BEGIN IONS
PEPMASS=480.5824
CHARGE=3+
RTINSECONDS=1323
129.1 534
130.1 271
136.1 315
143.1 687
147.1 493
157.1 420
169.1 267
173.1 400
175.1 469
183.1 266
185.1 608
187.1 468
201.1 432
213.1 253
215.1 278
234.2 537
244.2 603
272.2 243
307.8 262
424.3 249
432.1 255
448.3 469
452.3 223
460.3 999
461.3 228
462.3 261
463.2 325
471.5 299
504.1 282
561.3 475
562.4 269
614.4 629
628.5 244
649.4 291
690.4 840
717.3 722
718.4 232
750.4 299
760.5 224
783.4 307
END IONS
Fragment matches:
y(1) 147.1
y(2) 234.2
y(4) 460.3
y(7) 783.4
y(12)^2 649.4
b(2) 143.1
y(1)-H2O 129.1
y(4) M+1 461.3
Best match: AAACVQLSHVPESK
Confidence in the match: near certain, 99%
PTMs: none
Formula: C61H102N18O20S
Theoretical neutral mass: 1438.7238 Da
Error: +1.1 ppm
Matched intensity: 26%
From protein: AHNAK nucleoprotein 2 (Ahnak2, A0A7N9VR94)
Protein positions: 2962-2975
Precursor neutral mass: 1438.725 Da
Order not shown by the fragments: A3-L7, S8-V10, P11-E12

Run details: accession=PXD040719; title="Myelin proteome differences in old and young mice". Sample species: Mus musculus. Experimental condition: strain: C57BL/6J; material: sciatic nerve myelin fraction (pooled nerves); extract: myelin isolated by sucrose gradient ultracentrifugation. Proteins were cut into peptides with trypsin. Instrument = Orbitrap Fusion Lumos; fragmentation = HCD. Fragment m/z values are accurate only to about 0.5.